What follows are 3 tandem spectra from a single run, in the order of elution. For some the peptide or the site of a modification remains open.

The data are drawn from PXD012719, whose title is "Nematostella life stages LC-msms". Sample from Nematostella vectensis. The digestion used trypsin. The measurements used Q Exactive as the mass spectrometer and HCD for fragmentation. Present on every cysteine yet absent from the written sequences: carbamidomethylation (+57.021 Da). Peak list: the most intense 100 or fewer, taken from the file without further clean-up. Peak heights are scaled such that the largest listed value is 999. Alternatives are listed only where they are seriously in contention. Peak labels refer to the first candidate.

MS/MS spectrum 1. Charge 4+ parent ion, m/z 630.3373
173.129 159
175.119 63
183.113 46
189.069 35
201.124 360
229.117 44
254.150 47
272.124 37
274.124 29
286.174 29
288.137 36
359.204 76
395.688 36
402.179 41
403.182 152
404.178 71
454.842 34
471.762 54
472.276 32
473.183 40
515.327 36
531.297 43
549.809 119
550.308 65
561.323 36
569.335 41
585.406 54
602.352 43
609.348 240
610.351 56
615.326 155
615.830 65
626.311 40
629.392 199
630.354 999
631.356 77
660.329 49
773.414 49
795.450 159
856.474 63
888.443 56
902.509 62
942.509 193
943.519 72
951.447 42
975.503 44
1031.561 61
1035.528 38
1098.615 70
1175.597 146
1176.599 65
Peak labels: 175.119 y(1) +R; 359.204 y(3) +SP; 609.348 y(5) +HL; 795.450 y(7) +SV; 942.509 y(8) +F; 471.762 y(8)++; 1098.615 y(10) +GV; 549.809 y(10)++; 615.326 y(11)++ +M; 201.124 b(2) +VT; 856.474 b(8); 1175.597 b(11) +FGD; 183.113 b(2)-H2O; 254.150 b(3)-H2O; 173.129 a(2); 189.069 MG internal; 229.117 DL internal; 286.174 TAI internal; 288.137 MGV internal; 550.308 y(10)++ isotope; 610.351 y(5) isotope; 615.830 y(11)++ isotope; 943.519 y(8) isotope; 1176.599 b(11) isotope
Ranked matches:
* VTAIKDLDFGDIMGVFSVHLSPR selected as M+1	good
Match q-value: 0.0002

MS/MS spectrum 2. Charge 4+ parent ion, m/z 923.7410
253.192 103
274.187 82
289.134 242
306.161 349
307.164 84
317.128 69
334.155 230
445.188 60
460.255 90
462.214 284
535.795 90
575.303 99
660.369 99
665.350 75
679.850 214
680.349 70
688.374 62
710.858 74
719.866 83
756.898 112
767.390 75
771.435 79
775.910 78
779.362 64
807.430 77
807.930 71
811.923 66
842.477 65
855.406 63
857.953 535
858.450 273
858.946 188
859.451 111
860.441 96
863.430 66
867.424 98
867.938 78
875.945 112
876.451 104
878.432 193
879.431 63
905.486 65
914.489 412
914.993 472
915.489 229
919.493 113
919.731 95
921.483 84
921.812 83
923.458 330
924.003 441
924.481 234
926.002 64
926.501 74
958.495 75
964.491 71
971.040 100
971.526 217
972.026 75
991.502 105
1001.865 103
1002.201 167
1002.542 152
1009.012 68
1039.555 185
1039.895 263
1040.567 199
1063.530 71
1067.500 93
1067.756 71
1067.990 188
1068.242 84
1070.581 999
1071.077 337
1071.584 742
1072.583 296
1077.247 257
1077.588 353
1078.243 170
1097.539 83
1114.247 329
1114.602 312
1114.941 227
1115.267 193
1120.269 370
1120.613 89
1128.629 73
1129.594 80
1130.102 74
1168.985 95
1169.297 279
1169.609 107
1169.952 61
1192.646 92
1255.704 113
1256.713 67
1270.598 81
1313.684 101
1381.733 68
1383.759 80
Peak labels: 274.187 y(2) +VR; 460.255 y(4) +GE; 660.369 y(6) +SL; 860.441 y(8) +AE; 1070.581 y(10) +PL; 535.795 y(10)++; 1255.704 y(12) +GK; 1383.759 y(13) +Q; 756.898 y(14)++ +E; 807.430 y(15)++ +T; 857.953 y(16)++ +T; 914.489 y(17)++ +L; 971.040 y(18)++ +L; 1381.733 y(25)++; 921.483 y(25)+++; 1001.865 y(27)+++ +LQ; 1077.247 y(29)+++ +LI; 334.155 b(2) +WF; 462.214 b(3) +Q; 575.303 b(4) +L; 688.374 b(5) +I; 775.910 b(12)++; 875.945 b(14)++ +AE; 1039.555 b(17)++ +LLT; 905.486 y(17)-H2O++; 445.188 b(3)-NH3; 710.858 b(11)-NH3++; 767.390 b(12)-NH3++; 867.424 b(14)-NH3++; 306.161 a(2); 307.164 a(2) isotope; 807.930 y(15)++ isotope; 858.450 y(16)++ isotope; 858.946 y(16)++ 2nd isotope; 859.451 y(16)++ 3rd isotope; 876.451 b(14)++ isotope; 914.993 y(17)++ isotope; 915.489 y(17)++ 2nd isotope; 921.812 y(25)+++ isotope; 1002.201 y(27)+++ isotope; 1002.542 y(27)+++ 2nd isotope; 1071.584 y(10) isotope; 1072.583 y(10) 2nd isotope; 1077.588 y(29)+++ isotope; 1256.713 y(12) isotope
Ranked matches:
* WFQLILQHQNELAELLTTEQGKPLAESLGEVR selected as M+1	tentative
* WFQLILQHQN[Deamidated]ELAELLTTEQGKPLAESLGEVR	speculative
* WFQLILQHQ[Deamidated]NELAELLTTEQGKPLAESLGEVR	speculative
Protein's organism: Nematostella vectensis

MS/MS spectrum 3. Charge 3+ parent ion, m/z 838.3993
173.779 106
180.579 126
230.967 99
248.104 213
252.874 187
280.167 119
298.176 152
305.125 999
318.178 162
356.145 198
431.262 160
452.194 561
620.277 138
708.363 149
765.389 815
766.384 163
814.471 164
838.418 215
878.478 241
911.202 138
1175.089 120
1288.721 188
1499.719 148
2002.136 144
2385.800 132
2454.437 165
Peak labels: 318.178 y(3) +NGK; 431.262 y(4) +L; 248.104 b(2) +[Carbamyl]-GF; 305.125 b(3) +G; 452.194 b(4) +F; 356.145 PEE internal
Ranked matches:
* [Carbamyl]-GFGFVSFETPEEAEEAVNVLNGK	tentative